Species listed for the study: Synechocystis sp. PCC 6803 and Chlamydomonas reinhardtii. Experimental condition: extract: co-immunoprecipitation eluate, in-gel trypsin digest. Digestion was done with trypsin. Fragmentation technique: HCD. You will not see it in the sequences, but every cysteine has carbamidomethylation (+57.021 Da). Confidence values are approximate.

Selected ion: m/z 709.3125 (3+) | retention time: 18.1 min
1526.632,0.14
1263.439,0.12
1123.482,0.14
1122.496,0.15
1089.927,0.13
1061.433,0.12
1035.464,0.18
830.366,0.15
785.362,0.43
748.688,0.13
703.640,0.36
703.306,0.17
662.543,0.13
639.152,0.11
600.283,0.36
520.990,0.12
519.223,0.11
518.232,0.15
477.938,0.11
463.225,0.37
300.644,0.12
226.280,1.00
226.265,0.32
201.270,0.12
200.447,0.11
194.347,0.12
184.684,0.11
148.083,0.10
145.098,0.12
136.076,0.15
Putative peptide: GERQGSSAGSSSSYGQHGSGSR (prob. 90%)
Modified residues: none
Error: -0.6 ppm
Share of listed intensity explained: 46%
Bonds covered: 6 of 21
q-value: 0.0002
Protein match: Hornerin (HRNR, Q86YZ3)
Stretches of unproven order: G1-G9, S13-Y14, G15-Q16, G18-R22
Fragment annotation: 463.225 = y_5 | 600.283 = y_6 | 300.644 = y_6²⁺ | 785.362 = y_8 | 1035.464 = y_10 | 518.232 = y_10²⁺ | 1122.496 = y_11 | 830.366 = b_9 | 1526.632 = b_16 | 703.306 = precursor-H2O³⁺ | 703.640 = precursor-NH3³⁺ | 136.076 = imm Y